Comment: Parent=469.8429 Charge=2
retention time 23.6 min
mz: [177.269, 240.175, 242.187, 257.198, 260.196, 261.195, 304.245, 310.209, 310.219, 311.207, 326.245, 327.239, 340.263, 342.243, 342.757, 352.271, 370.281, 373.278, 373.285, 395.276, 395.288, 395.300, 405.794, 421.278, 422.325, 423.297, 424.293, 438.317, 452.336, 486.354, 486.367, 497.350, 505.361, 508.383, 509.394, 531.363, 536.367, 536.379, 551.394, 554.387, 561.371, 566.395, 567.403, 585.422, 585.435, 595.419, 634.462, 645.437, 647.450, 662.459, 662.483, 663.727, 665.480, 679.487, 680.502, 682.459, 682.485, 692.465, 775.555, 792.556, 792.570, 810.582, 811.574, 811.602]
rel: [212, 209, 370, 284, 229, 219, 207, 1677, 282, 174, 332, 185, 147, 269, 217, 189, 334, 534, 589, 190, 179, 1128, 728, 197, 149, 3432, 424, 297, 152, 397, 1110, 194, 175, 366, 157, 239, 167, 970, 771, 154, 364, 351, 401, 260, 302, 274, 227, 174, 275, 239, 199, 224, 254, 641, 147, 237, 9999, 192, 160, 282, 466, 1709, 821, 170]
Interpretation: KKPVILLK
Assignment confidence: confident
Elemental formula: C46H87N11O9
Monoisotopic mass: 937.6688 Da
Mass error: +2.6 ppm
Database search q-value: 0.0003
Source protein: Acetate--CoA ligase [ADP-forming] I (NEF87_001703, A0ABY6HPG9)
Organism: Candidatus Lokiarchaeum
Measured neutral mass: 937.671 Da
Marked peaks: 260.20: y2; 373.28: y3; 486.37: y4; 585.44: y5; 682.49: y6; 810.58: y7; 405.79: y7²⁺; 257.20: b2; 566.40: b5; 679.49: b6; 792.57: b7; 242.19: y2-H2O; 662.46: b6-NH3; 326.25: VIL internal; 423.30: PVIL internal; 536.38: PVILL internal

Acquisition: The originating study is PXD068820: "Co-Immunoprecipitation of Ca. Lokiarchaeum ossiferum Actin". The analysed material came from Candidatus Lokiarchaeum ossiferum. Sample conditions: material: formaldehyde-crosslinked cell lysate; treatment: anti-Lokiactin antibody pull-down; extract: immunoprecipitation, on-bead digest. The protease used was trypsin. Source instrument: timsTOF HT.